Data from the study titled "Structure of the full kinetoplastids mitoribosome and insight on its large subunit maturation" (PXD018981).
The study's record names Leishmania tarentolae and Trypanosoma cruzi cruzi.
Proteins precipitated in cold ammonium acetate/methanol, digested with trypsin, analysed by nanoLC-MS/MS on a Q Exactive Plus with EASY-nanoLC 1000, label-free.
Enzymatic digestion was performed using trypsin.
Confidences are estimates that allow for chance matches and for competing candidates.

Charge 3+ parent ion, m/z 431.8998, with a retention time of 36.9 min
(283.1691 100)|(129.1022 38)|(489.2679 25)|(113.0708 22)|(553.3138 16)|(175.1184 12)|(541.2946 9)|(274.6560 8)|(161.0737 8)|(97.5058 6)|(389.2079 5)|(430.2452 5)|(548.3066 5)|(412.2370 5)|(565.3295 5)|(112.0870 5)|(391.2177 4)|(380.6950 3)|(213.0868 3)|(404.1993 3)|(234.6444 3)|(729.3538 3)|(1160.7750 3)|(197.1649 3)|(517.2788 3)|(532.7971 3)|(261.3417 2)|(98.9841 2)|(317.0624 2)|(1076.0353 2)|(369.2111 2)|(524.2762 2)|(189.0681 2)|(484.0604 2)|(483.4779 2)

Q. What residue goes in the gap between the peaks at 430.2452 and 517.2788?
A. Peak-to-peak difference 87.0336; matches serine (S), residue mass 87.0320.

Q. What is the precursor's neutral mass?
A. Neutral mass: 1292.678 Da; formula: (m/z − 1.00728) × 3.

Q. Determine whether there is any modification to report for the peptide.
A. No, none to report.

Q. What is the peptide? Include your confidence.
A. GMKLSPDPHRR (confident, 99%)

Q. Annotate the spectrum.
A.
ion	m/z
y1	175.1184
y3++	234.6444
y4	565.3295
y4++	283.1691
y6++	389.2079
y8++	489.2679
y9++	553.3138
y9+++	369.2111
b2	189.0681
b4	430.2452
b5	517.2788
b7	729.3538
y4-NH3	548.3066
y4-NH3++	274.6560
y6-NH3++	380.6950
b4-H2O	412.2370
a2	161.0737
internal-PD	213.0868
internal-PHR	391.2177
Imm-R-NH3	112.0870